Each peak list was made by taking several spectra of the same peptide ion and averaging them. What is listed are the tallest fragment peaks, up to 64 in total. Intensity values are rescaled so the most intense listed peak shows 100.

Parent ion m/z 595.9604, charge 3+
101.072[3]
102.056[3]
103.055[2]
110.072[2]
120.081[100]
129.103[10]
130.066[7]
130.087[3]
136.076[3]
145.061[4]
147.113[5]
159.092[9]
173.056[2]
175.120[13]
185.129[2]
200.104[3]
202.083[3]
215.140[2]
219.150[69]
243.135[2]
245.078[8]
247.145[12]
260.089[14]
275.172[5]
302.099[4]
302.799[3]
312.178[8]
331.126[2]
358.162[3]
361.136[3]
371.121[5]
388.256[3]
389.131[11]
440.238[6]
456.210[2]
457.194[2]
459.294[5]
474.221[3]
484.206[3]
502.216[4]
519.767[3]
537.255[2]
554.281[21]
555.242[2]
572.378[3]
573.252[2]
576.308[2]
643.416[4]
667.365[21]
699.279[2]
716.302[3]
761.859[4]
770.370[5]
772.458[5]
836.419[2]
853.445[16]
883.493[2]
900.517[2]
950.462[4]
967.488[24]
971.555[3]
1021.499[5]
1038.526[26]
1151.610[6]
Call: FVSGDELANWLNQHR [secure]
Elemental formula: C79H116N24O24
Monoisotopic mass: 1784.8594 Da
Explained intensity: 80%
Backbone bonds with an ion: 10 of 14
Stretches of unproven order: F1-V2, S3-E6
Interpreted peaks:
101.072 immonium Q
102.056 immonium E
110.072 immonium H
120.081 immonium F
145.061 int(SG)
159.092 immonium W
173.056 int(GD)
175.120 y1+
185.129 int(LA)
215.140 int(EL-CO)
219.150 a2+
243.135 int(EL)
245.078 int(DE)
247.145 b2+
260.089 int(SGD)
302.099 int(GDE)
312.178 y2+
358.162 int(DEL)
389.131 int(SGDE)
440.238 y3+
519.767 y8++
537.255 y4-NH3+
554.281 y4+
576.308 y9++
667.365 y5+
761.859 y13-NH3++
770.370 y13++
836.419 y6-NH3+
853.445 y6+
950.462 y7-NH3+
967.488 y7+
1021.499 y8-NH3+
1038.526 y8+
1151.610 y9+

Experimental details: The sample is from Escherichia coli. Spectra were acquired by HCD fragmentation.